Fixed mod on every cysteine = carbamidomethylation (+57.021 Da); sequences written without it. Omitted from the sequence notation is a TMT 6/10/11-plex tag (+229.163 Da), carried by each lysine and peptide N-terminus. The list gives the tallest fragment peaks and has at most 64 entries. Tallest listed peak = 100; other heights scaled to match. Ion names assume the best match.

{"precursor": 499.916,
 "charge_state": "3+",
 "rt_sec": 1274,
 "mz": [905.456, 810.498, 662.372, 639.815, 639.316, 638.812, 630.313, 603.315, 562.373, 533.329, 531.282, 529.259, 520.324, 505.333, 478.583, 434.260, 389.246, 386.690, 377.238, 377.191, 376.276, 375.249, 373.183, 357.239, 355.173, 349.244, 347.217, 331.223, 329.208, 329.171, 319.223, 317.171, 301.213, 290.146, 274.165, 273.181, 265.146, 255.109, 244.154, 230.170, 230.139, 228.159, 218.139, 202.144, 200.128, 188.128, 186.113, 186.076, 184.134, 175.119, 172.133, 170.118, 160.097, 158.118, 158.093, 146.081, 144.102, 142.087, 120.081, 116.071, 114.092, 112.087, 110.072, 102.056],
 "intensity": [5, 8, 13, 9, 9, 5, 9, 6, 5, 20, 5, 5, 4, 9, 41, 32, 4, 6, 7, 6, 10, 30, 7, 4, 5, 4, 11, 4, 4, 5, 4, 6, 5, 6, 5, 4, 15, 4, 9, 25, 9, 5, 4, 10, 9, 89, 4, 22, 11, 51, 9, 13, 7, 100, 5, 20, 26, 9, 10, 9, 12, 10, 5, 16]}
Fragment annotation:
mz,ion
102.056,immonium E
112.087,immonium R-NH3
120.081,immonium F
158.093,y1-NH3
175.119,y1
230.170,intact tag
290.146,y2
349.244,a1
373.183,y3-CH4SO
377.238,b1
434.260,b2
478.583,p-CH4SO^3
505.333,a3
531.282,b7^2
533.329,b3
662.372,b4
905.456,b6
Leading candidate: FGVEQDRM(ox)DR (99%)
Elemental formula: C59[13C]4H101N18[15N]O21S | Calculated monoisotopic mass: 1496.7245 Da | Intensity explained: 32% | Bond coverage: 8 of 9 | Stretches of unproven order: Q5-D6

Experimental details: Sample: Mus musculus. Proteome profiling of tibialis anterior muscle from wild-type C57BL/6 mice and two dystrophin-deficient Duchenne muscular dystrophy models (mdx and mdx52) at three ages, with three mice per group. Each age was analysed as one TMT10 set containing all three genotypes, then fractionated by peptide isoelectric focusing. Sample details: strain: C57BL/6 background; material: tibialis anterior muscle; health: mixed: healthy and Duchenne muscular dystrophy models; multiplexed genotypes: wild type, mdx, mdx52 (3 mice each); fraction: IEF fraction 47. Cleaved with trypsin. Run on Q Exactive, fragmented with HCD.